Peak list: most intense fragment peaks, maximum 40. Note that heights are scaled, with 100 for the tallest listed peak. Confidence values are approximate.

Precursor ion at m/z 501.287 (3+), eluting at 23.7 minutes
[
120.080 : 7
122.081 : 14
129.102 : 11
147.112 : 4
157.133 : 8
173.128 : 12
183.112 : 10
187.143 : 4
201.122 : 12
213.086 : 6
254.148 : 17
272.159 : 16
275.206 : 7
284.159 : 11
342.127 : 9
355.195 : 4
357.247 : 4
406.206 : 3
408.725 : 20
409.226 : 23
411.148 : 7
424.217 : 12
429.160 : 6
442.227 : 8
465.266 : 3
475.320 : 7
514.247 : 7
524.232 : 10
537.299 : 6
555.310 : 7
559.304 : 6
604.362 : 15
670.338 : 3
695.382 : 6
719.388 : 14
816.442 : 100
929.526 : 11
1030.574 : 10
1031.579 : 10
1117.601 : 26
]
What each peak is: y1 147.112 | y2 275.206 | y4 475.320 | y5 604.362 | y6 719.388 | y7 816.442 | y7 2+ 408.725 | y8 929.526 | y8 2+ 465.266 | y9 1030.574 | y10 1117.601 | y10 2+ 559.304 | b2 201.122 | b3 272.159 | y1-H2O 129.102 | b2-H2O 183.112 | b3-H2O 254.148 | b6-H2O 555.310 | a2 173.128 | int(PD) 213.086 | int(PDE) 342.127 | int(PDES) 429.160 | int(PDESIK) 670.338 | y9 13C 1031.579
Shortlist:
- ISALSTLPDESIKK | near certain, 99%
Mods: none; Cleavages seen: 11 of 13; Precursor neutral mass: 1500.839 Da

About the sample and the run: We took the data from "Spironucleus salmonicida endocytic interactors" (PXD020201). The sample derives from Spironucleus salmonicida. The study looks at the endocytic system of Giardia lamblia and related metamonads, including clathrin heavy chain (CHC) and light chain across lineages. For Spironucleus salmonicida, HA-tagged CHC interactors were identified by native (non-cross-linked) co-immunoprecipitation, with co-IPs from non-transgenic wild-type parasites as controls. Sample conditions: extract: native anti-HA co-immunoprecipitation eluate. Digest: trypsin. Acquisition instrument: Orbitrap Fusion Lumos.